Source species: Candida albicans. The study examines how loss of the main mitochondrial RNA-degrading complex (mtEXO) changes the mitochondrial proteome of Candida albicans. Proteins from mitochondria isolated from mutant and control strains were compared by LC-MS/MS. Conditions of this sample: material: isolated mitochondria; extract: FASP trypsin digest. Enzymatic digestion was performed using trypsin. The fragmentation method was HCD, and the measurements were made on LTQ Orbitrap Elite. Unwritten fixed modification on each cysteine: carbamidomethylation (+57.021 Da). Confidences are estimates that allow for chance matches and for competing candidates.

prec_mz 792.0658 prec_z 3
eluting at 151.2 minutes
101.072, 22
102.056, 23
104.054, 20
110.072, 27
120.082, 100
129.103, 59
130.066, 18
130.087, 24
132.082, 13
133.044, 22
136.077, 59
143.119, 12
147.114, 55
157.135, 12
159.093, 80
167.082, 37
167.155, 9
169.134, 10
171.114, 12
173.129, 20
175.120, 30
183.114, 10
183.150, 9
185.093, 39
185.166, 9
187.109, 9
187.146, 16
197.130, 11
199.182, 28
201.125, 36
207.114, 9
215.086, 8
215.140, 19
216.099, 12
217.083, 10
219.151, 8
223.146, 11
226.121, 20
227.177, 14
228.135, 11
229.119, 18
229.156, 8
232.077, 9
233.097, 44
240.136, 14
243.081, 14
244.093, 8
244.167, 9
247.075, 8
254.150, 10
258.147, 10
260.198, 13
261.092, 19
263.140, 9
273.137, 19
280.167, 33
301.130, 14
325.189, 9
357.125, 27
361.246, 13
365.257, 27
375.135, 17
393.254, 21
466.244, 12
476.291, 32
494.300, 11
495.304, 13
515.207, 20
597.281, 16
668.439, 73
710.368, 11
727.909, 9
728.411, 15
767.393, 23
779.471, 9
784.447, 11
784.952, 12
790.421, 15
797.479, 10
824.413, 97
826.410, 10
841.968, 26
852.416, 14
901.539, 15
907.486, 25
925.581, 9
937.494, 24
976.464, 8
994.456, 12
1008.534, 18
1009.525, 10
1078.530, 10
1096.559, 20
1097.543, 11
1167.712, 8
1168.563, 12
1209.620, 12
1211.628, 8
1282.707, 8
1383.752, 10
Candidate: EMNWMDLATDELKEPPLTIK, probability 0.99
Modifications: none; Precursor mass error: +6.7 ppm; Share of listed intensity explained: 32%; Bond coverage: 15 of 19; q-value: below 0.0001; Protein match: Vacuolar protein sorting-associated protein 4 (VPS4, Q5AG40); Position in protein: 387-406; Observed mass: 2373.176 Da; Stretches of unproven order: E1-M2, E11-L12, P15-L17
Peak annotations: y1 (147.114), y2 (260.198), y3 (361.246), y6 (668.439), y7 (797.479), y8 (925.581), y10 (1167.712), y11 (1282.707), y12 (1383.752), y13(2+) (727.909), y14(2+) (784.447), y15(2+) (841.968), y16(2+) (907.486), b2 (261.092), b3 (375.135), y1-18 (129.103), y1-17 (130.087), y4-17(2+) (229.156), y7-18 (779.471), b2-18 (243.081), b3-18 (357.125), a1 (102.056), a2 (233.097), immonium M (104.054), immonium W (159.093), y13(2+)+i (728.411), y14(2+)+i (784.952)